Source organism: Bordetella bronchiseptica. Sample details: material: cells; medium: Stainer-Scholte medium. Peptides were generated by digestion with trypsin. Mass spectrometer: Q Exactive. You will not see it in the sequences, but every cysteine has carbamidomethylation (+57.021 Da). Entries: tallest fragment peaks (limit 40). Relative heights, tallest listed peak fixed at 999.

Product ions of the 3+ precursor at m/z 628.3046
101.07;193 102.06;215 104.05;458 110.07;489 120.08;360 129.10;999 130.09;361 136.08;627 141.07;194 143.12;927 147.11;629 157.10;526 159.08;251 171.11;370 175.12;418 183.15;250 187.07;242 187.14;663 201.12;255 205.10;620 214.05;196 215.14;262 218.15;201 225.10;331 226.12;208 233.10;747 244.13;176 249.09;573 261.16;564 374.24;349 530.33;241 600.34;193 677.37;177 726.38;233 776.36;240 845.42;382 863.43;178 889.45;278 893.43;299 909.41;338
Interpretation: IPTREEYMADM(+15.99)GVINK
Confidence in the match: 99%
Modifications: oxidation on M11 | Molecular formula: C80H131N21O27S2 | Matched intensity: 42% | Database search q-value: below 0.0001 | Protein: Aconitate hydratase B (acnB, A0A0H3LKS2) | Residues: 822-837 | Taxon: Bordetella bronchiseptica | Observed mass: 1881.892 Da
Peak identities:
ion	m/z
y1	147.11
y2	261.16
y3	374.24
y5	530.33
y6	677.37
y8	863.43
b6	726.38
b7	889.45
y1-H2O	129.10
y1-NH3	130.09
y2-NH3	244.13
y8-H2O	845.42
a2	183.15
internal PTREEY	776.36
immonium E	102.06
immonium M	104.05
immonium Y	136.08